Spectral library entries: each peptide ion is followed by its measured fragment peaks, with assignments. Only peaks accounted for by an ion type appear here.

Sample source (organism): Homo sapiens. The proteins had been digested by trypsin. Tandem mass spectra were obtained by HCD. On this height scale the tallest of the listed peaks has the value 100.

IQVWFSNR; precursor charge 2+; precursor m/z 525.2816
84.045, Intensität 6 "Imm-Q-NH3"
86.097, Intensität 100 "Imm-L/I"
101.072, Intensität 3 "Imm-Q"
120.081, Intensität 23 "Imm-F"
159.092, Intensität 6 "Imm-W"
175.119, Intensität 9 "y1"
225.124, Intensität 11 "b2-NH3"
242.150, Intensität 43 "b2"
286.156, Intensität 3 "int. VW"
341.219, Intensität 5 "b3"
376.194, Intensität 7 "y3"
459.736, Intensität 7 "y7-H2O++"
523.263, Intensität 14 "y4"
709.343, Intensität 27 "y5"
808.411, Intensität 35 "y6"
919.440, Intensität 3 "y7-NH3"
936.467, Intensität 3 "y7"
Match probability: 99%

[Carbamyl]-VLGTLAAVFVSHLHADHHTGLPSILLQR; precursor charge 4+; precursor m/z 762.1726
143.081, Intensität 90 "b1"
254.149, Intensität 37 "int. LGT-H2O"
256.164, Intensität 61 "b2"
272.159, Intensität 23 "int. LGT"
313.186, Intensität 27 "b3"
396.222, Intensität 50 "b4-H2O"
414.231, Intensität 29 "b4"
509.305, Intensität 33 "b5-H2O"
617.867, Intensität 22 "y11++"
618.365, Intensität 22 "y11++ M+1"
686.394, Intensität 44 "y12++"
816.778, Intensität 28 "y22+++"
826.512, Intensität 96 "y7"
840.457, Intensität 44 "y23+++"
847.949, Intensität 33 "y15++"
878.149, Intensität 17 "y24+++"
878.482, Intensität 40 "y24+++ M+1"
930.841, Intensität 35 "y26+++"
931.176, Intensität 73 "y26+++ M+1"
973.020, Intensität 20 "y17++"
973.526, Intensität 27 "y17++ M+1"
996.618, Intensität 41 "y9"
1016.542, Intensität 47 "y18++"
1066.079, Intensität 33 "y19++"
1097.664, Intensität 58 "y10"
1139.609, Intensität 56 "y20++"
1140.110, Intensität 100 "y20++ M+1"
1224.670, Intensität 28 "y22++"
1225.163, Intensität 49 "y22++ M+1"
1371.782, Intensität 17 "y12"
Match probability: 99%